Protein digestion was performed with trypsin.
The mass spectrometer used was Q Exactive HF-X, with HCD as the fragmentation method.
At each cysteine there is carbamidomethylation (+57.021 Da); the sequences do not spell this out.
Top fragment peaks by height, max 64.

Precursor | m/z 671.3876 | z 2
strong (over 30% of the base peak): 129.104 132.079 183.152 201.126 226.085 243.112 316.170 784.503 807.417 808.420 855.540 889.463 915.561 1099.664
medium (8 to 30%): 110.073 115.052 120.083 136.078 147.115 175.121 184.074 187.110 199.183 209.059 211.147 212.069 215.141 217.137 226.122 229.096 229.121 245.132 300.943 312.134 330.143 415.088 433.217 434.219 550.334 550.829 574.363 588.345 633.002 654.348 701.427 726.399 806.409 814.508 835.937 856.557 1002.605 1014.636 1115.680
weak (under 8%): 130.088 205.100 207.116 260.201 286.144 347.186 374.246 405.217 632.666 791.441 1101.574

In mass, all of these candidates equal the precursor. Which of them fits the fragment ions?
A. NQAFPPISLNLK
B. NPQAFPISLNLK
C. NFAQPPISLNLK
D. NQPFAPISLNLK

Choice D, NQPFAPISLNLK. The b and y ion matches total 8 for A, 6 for B, 5 for C and 10 for D.

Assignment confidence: confident
Annotated peaks:
1099.66  y10
784.50  y7
243.11  b2
226.09  b2-NH3
129.10  y1-H2O
855.54  y8
316.17  int(PFA)
120.08  F immonium
550.33  y10^2+
147.12  y1
1002.61  y9
574.36  y5
374.25  y3
260.20  y2
130.09  y1-NH3
Probable second peptide in the scan: NNTVTLLEQAIK (2+), giving b2 229.10, b3 330.14, y5 588.35, y6 701.43, y7 814.51, y8 915.56, y9 1014.64, y10 1115.68